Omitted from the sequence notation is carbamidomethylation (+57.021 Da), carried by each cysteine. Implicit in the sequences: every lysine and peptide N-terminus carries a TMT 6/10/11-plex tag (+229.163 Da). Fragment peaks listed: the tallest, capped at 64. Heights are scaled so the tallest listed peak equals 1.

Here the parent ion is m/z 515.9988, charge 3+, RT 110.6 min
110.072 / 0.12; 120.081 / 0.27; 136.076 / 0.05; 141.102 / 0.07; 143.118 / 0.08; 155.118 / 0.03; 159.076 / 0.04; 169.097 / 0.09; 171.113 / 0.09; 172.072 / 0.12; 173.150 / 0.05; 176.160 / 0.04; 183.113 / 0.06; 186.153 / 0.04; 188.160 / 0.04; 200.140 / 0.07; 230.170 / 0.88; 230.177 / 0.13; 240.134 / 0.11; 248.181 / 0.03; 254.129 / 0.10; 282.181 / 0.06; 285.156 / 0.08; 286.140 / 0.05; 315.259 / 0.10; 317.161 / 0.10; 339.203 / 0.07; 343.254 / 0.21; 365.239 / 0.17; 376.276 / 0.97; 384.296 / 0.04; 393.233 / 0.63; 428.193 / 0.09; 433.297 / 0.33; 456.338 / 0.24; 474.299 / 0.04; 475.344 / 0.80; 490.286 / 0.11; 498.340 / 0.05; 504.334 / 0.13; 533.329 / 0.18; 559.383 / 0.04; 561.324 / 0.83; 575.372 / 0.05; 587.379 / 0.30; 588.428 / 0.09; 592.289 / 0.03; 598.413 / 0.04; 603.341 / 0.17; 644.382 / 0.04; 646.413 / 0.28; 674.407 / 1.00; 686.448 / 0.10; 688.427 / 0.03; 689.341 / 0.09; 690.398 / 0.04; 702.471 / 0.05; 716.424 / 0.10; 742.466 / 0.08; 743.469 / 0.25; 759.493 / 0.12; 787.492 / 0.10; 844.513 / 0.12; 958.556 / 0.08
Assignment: YPALIGNLVK
Assignment confidence: 99%
Modifications: only the fixed ones
Chemical formula: C68[13C]8H126N14[15N]2O17
Calculated monoisotopic mass: 1544.9696 Da
Precursor error: +3.2 ppm
Labelled peaks: {"immonium Y": 136.076, "int PA-28": 141.102, "int IG-28": 143.118, "int PA": 169.097, "int IG": 171.113, "int GN": 172.072, "cleaved tag": 230.170, "int PAL": 282.181, "int IGN": 285.156, "a1": 365.239, "y1": 376.276, "b1": 393.233, "y2": 475.344, "b2": 490.286, "a3": 533.329, "b3": 561.324, "y3": 588.428, "a4": 646.413, "b4": 674.407, "y4": 702.471, "y5-17": 742.466, "y5": 759.493, "b5": 787.492, "b6": 844.513, "b7": 958.556}

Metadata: Sample species: Homo sapiens. Proteolysis: trypsin. Acquisition details: instrument Q Exactive HF, fragmentation HCD.